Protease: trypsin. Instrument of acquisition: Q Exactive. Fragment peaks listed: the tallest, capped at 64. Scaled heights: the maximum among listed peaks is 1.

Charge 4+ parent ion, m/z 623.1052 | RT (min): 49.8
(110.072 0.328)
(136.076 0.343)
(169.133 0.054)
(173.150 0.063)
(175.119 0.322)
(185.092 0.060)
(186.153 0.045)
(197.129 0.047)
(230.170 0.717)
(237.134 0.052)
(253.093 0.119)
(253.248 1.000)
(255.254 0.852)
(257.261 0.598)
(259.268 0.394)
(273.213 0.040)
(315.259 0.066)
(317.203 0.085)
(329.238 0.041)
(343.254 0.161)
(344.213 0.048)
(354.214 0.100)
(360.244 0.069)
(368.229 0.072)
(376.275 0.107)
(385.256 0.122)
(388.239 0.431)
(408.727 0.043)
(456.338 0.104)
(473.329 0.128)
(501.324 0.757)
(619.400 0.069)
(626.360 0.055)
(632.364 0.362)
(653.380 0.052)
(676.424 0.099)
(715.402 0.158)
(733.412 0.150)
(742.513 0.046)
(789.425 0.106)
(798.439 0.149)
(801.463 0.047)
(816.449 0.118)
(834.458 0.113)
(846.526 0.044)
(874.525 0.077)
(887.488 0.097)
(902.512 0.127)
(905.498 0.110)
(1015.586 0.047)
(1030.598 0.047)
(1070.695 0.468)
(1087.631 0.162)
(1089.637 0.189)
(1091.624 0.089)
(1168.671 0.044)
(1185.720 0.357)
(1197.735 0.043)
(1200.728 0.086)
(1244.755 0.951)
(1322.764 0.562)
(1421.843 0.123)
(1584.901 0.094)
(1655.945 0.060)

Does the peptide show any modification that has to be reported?
Yes. Mods: a TMT 6/10/11-plex tag on the N-terminus and a TMT 6/10/11-plex tag on K15.

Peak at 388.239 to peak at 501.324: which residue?
The residue mass of leucine or isoleucine (L/I) is 113.084, which matches the gap of 113.085.

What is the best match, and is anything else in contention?
(+229.16)-SAIMTTAYVHDNTIK(+229.16)PLR [very high]

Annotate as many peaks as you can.
175.119: y1
385.256: y3
742.513: y4
1070.695: y7
1185.720: y8
1322.764: y9
1421.843: y10
1584.901: y11
1655.945: y12
317.203: b1
388.239: b2
501.324: b3
632.364: b4
733.412: b5
834.458: b6
905.498: b7
368.229: y3-NH3
653.380: y9-NH3²⁺
715.402: b5-H2O
816.449: b6-H2O
887.488: b7-H2O
360.244: a2
473.329: a3
237.134: internal-VH
253.093: internal-HD
110.072: immonium H
136.076: immonium Y
230.170: cleaved tag

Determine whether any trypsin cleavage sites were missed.
The peptide contains none.

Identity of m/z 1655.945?
m/z 1655.945 = y12; the last 12 residues (AYVHDNTIKPLR), charge 1+.